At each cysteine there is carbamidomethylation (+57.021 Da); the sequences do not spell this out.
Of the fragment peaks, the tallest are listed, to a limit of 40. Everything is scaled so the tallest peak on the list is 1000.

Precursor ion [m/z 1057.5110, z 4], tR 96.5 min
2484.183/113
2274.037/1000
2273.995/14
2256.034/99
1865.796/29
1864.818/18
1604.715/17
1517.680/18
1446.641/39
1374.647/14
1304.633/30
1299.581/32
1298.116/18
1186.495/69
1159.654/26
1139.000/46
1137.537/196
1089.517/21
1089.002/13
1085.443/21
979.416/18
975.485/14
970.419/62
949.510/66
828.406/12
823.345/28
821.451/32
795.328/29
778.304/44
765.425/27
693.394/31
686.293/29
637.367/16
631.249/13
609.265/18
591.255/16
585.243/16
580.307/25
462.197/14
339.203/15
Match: EAFNFGEPSPQGLLQQPIPPTISSSSAFITDFHTSCYR [99%]
Molecular formula: C190H280N48O60S
Theoretical neutral mass: 4226.0055 Da
Mass error: +2.2 ppm
Bonds covered: 19 of 37
Protein match: Fe2OG dioxygenase domain-containing protein (SMACR_04050, A0A8S8ZRS4)
Residues: 101-138
Peak annotations: int QPI 339.203, b4 462.197, int PSPQGL 580.307, y4 585.243, b5-H2O 591.255, b5 609.265, int PQGLLQ 637.367, y5 686.293, b7-NH3 778.304, b7 795.328, y6 823.345, y7 970.419, b9 979.416, y8 1085.443, y19(2+) 1089.002, y20(2+) 1137.537, y9 1186.495, y23-NH3(2+) 1298.116, y10 1299.581, b13 1374.647, y11 1446.641, y12 1517.680, y13 1604.715, y16 1865.796, y20-H2O 2256.034, y20 2274.037, y22 2484.183

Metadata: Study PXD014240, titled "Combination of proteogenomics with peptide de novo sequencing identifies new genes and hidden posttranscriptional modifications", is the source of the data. The analysed material came from Sordaria macrospora. Proteogenomics study refining the genome annotation of the model fungus Sordaria macrospora by combining database searches, six-frame translation and de novo peptide sequencing. Wild-type mycelium was grown in different media (BMM, CM, SWG) and for different times (2 to 7 days) to cover developmental and physiological states, including detection of A-to-I RNA editing events. Conditions of this sample: strain: R19027 (wild type); genotype: wild type; genome: PRJNA391581; material: mycelium; time: 7 days; medium: BMM liquid medium; method: trypsin digestion, pH 8. enzyme=trypsin.